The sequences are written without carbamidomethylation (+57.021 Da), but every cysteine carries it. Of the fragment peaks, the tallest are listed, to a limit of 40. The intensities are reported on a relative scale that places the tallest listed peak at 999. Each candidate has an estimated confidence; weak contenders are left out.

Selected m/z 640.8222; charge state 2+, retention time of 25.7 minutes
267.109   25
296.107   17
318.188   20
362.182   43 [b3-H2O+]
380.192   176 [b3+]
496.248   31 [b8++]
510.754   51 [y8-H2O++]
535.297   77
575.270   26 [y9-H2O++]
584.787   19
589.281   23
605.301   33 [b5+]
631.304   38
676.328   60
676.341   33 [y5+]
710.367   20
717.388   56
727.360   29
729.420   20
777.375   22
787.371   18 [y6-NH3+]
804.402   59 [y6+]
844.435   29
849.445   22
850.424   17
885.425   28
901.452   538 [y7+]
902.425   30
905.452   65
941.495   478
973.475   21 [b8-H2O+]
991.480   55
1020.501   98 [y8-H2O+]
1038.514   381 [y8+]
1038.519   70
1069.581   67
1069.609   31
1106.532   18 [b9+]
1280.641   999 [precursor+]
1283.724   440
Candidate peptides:
1. IEHPQSWIDR (confidence 0.99)
Mods: none | Chemical formula: C57H85N17O17 | Precursor error: -0.8 ppm | Bond coverage: 6 of 9 | Species: Caulobacter vibrioides | Residues the ladder does not order: I1-E2, S6-I8

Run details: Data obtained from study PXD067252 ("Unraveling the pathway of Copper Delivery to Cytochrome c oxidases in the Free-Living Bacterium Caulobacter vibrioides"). Biological source: Caulobacter vibrioides NA1000. Conditions of this sample: strain: NA1000; material: whole cells. Protease: trypsin. Instrument: timsTOF Pro.